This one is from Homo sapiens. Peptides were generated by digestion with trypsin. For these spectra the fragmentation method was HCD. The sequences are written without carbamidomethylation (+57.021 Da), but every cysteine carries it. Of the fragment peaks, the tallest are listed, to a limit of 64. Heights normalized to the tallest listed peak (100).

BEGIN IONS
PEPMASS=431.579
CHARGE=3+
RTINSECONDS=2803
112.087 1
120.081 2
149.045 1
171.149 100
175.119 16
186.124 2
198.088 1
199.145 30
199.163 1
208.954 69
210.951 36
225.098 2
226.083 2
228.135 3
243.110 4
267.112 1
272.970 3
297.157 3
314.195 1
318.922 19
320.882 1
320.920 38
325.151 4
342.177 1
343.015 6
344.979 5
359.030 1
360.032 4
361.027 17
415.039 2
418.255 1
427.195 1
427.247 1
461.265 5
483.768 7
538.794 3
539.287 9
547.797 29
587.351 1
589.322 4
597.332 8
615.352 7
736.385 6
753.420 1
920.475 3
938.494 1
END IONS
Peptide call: VVQNVFQFRR
Match confidence: 99%
Modifications: none | Calculated monoisotopic mass: 1291.7149 Da | Share of listed intensity explained: 49% | Cleavages seen: 5 of 9 | Organism: Homo sapiens
Fragment annotation:
y1: 175.119
y5: 753.420
y7²⁺: 483.768
y8²⁺: 547.797
y9²⁺: 597.332
b2: 199.145
y2-NH3: 314.195
y3-NH3: 461.265
y4-NH3: 589.322
y5-NH3: 736.385
y8-NH3²⁺: 539.287
a2: 171.149
VQ internal: 228.135
QN internal: 243.110
VQN internal: 342.177
immonium R-NH3: 112.087
immonium F: 120.081